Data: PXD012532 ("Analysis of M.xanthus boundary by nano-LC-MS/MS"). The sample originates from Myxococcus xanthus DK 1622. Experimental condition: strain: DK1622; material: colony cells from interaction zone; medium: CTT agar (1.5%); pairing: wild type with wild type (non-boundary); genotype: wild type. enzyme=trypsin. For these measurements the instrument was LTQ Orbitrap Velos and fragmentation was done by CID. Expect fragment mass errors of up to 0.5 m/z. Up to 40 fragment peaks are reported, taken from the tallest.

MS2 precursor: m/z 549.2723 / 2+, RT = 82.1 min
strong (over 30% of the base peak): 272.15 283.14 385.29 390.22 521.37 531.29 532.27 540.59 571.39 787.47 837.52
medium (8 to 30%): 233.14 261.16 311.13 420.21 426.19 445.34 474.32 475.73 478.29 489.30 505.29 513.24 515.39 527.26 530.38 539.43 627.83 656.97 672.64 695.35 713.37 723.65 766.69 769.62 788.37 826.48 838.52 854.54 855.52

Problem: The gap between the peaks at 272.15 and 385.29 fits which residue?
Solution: The separation is 113.14, consistent with leucine or isoleucine (L/I) at residue mass 113.08.

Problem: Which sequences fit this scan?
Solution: YFDTWLPR (confidence 99%)

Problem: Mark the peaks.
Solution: 272.15 -> y2; 283.14 -> a2; 311.13 -> b2; 385.29 -> y3; 426.19 -> b3; 527.26 -> b4; 540.59 -> p-H2O²⁺; 571.39 -> y4; 695.35 -> b5-H2O; 713.37 -> b5; 787.47 -> y6; 788.37 -> y6 iso1; 826.48 -> b6